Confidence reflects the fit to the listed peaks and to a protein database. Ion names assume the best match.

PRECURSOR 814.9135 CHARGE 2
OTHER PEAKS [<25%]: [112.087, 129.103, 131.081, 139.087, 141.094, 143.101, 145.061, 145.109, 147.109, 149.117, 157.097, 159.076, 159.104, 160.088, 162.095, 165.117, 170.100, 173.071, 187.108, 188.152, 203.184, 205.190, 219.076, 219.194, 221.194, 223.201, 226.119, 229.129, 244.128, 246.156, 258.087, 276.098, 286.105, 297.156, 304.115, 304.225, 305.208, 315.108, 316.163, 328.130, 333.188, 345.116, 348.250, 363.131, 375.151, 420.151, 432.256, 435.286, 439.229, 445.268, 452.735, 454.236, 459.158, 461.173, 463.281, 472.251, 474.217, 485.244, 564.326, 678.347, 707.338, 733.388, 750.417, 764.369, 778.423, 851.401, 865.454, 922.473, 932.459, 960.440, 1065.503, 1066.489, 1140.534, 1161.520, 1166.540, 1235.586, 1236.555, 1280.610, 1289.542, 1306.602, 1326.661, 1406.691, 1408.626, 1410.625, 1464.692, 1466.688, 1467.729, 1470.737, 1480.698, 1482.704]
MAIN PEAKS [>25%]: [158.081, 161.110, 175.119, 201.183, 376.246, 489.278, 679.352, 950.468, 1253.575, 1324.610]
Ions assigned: y1 175.12, y2 246.16, y3 333.19, y4 432.26, y5 489.28, y6 707.34, y7 764.37, y8 851.40, y9 950.47, y10 1065.50, y11 1166.54, y12 1253.58, b1 376.25, b2 463.28, b3 564.33, b4 679.35, b5 778.42, b6 865.45, b7 922.47, b8 1140.53, y2-NH3 229.13, y3-NH3 316.16, y5-NH3 472.25, y9-H2O 932.46, y12-NH3 1236.56, b2-H2O 445.27, a1 348.25, a2 435.29, int. GV-CO 129.10, int. SA-CO 131.08, int. SG 145.06, int. GV 157.10, int. SA 159.08, int. VS 187.11, int. VSG-H2O 226.12, int. VSG 244.13, int. GW(+31.99) 276.10, int. STD-H2O 286.11, int. STD 304.12, int. SGW(+31.99)-H2O 345.12, int. SGW(+31.99) 363.13, int. SGW(+31.99)G 420.15, immonium R-NH3 112.09
Potential peptides:
- (+304.21)-ASTDVSGW(+31.99)GVSAR | 0.90
PTMs: an iTRAQ 8-plex tag on the N-terminus and dioxidation on W8; Theoretical neutral mass: 1627.8109 Da; Precursor mass error: +1.0 ppm; Share of listed intensity explained: 53%; Backbone bonds with an ion: 12 of 12; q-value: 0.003; Taxon: Phaeodactylum tricornutum; Precursor neutral mass: 1627.812 Da

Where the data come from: Sample origin: Phaeodactylum tricornutum. Experimental condition: material: cells. The proteins underwent trypsin digestion. The mass spectrometer was LTQ Orbitrap Velos.